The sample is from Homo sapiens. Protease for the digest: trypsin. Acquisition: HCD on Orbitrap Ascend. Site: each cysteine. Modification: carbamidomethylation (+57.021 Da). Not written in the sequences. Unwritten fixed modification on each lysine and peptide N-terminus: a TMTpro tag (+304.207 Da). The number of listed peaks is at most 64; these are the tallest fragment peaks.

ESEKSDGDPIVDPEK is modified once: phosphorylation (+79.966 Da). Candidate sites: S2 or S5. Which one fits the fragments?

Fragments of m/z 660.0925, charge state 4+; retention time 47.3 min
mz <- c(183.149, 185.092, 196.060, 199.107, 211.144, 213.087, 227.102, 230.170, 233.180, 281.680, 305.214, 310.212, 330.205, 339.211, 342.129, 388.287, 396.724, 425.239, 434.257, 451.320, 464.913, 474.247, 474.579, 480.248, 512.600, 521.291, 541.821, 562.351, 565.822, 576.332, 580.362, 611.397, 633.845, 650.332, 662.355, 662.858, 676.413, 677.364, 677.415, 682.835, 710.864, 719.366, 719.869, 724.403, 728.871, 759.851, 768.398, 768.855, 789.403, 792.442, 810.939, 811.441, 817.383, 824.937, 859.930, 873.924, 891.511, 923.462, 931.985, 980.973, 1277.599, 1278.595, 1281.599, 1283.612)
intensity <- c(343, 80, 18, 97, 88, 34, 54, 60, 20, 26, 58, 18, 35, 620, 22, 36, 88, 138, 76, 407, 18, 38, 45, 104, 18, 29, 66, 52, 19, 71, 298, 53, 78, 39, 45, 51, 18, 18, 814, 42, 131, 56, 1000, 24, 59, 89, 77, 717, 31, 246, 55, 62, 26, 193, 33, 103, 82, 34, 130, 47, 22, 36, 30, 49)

When tested against b2 at 521.291, b4++ at 541.821 and b3 at 650.332, the placement at S5 holds and the placement at S2 does not. With the modification at S5, the peptide reads ESEKS(+79.97)DGDPIVDPEK.

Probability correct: 99%
Interpreted peaks: internal PI-CO at 183.149; internal DP-CO at 185.092; internal PE-CO at 199.107; internal PI at 211.144; internal DP at 213.087; internal PE at 227.102; y2-H2O++ at 281.680; cleaved tag at 305.214; internal PIV at 310.212; y3-H2O++ at 330.205; y3++ at 339.211; internal DPE at 342.129; y4++ at 396.724; internal DPIV at 425.239; b1 at 434.257; y1 at 451.320; b2 at 521.291; b4++ at 541.821; y2-H2O at 562.351; b5-H3PO4++ at 576.332; y2 at 580.362; b6-H3PO4++ at 633.845; b3 at 650.332; b7-H3PO4++ at 662.355; b7-H3PO4++ 13C at 662.858; y3 at 677.415; b6++ at 682.835; b8-H3PO4++ at 719.869; b8-H2O++ at 759.851; b9-H3PO4++ at 768.398; b8++ at 768.855; y4 at 792.442; b9++ at 817.383; b10-H3PO4++ at 824.937; b10++ at 873.924; y5 at 891.511; b11++ at 923.462; b12-H3PO4++ at 931.985; b12++ at 980.973